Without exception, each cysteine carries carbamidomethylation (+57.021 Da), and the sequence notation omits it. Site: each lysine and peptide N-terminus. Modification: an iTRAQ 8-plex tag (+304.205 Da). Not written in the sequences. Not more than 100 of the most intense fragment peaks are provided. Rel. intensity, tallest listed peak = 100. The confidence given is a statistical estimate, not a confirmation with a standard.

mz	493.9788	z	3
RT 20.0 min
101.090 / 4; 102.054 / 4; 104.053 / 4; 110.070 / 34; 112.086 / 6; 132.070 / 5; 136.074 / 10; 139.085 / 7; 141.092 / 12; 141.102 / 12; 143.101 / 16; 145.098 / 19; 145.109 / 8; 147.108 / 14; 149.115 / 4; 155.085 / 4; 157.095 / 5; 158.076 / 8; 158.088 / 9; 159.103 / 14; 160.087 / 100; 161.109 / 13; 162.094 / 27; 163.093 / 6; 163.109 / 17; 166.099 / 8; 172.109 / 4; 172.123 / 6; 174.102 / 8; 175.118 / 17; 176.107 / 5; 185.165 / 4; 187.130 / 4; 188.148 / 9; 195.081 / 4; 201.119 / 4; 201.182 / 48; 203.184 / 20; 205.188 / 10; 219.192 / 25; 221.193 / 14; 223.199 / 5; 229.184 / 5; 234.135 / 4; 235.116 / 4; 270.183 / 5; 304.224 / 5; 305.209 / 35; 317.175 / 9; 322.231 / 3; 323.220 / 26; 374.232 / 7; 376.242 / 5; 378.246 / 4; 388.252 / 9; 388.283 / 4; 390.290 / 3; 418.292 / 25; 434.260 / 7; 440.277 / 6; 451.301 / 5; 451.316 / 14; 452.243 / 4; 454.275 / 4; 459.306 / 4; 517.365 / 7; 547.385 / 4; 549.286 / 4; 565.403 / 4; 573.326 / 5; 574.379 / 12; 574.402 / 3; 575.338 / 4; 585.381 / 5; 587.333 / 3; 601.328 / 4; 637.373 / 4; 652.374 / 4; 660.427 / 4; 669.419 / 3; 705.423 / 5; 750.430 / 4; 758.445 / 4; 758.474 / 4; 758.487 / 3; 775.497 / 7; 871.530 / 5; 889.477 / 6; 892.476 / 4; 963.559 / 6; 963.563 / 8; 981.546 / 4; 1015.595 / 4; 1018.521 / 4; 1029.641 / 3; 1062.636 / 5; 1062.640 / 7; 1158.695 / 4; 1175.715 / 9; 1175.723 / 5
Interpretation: LVGMPAKR, 0.90
Chemical formula: C52[13C]14H118N18[15N]2O15S; Calculated mass: 1478.9217 Da; Precursor error: -4.8 ppm; Explained intensity: 16%; Bond coverage: 5 of 7; Measured neutral mass: 1478.915 Da; Stretches of unproven order: P5-K7
Labelled peaks:
| m/z | ion |
|---|---|
| 104.053 | immonium M |
| 112.086 | immonium R-NH3 |
| 175.118 | y1 |
| 305.209 | cleaved tag |
| 388.252 | y4^2+ |
| 418.292 | b1 |
| 517.365 | b2 |
| 574.379 | b3 |
| 705.423 | b4 |
| 758.487 | y4-NH3 |
| 775.497 | y4 |
| 963.563 | y6 |
| 1062.640 | y7 |

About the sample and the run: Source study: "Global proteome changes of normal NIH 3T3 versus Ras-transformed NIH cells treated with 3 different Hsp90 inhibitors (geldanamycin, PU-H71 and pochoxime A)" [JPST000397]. The biological material was derived from Mus musculus. Experimental condition: material: cultured fibroblast cells; time: 24 h treatment; medium: DMEM with 10% fetal bovine serum; mixed in run: normal NIH-3T3 and Ras-transformed NIH-3T3 cells treated with vehicle (DMSO), geldanamycin, PU-H71 or pochoxime A. Proteins were subjected to digestion with trypsin. Acquisition instrument: TripleTOF 5600.